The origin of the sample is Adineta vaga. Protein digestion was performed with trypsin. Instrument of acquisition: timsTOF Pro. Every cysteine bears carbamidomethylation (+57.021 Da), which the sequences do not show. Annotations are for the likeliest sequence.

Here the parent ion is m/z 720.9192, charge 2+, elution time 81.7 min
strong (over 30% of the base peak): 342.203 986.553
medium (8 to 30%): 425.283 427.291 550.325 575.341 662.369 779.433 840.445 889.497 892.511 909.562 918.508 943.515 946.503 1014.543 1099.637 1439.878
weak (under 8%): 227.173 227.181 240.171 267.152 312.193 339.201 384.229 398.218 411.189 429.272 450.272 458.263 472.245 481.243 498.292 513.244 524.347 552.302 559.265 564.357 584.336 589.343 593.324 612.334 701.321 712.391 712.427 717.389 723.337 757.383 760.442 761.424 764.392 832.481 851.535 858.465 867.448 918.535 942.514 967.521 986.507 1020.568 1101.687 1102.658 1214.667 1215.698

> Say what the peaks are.
575.341,y5
662.369,y6
832.481,y8
889.497,y9
986.553,y10
1099.637,y11
550.325,y11++
1214.667,y12
227.173,b2
342.203,b3

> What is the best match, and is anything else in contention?
IIDLPGIGSSILDK (prob. 90%); LIDLPGIGSSILDK (prob. 10%)

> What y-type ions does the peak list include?
y5, y6, y8, y9, y10, y11 and y12.

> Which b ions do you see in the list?
b2 and b3.

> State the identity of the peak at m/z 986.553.
The peak at m/z 986.553 comes from y10, that is, the last 10 residues (PGIGSSILDK), charge 1+.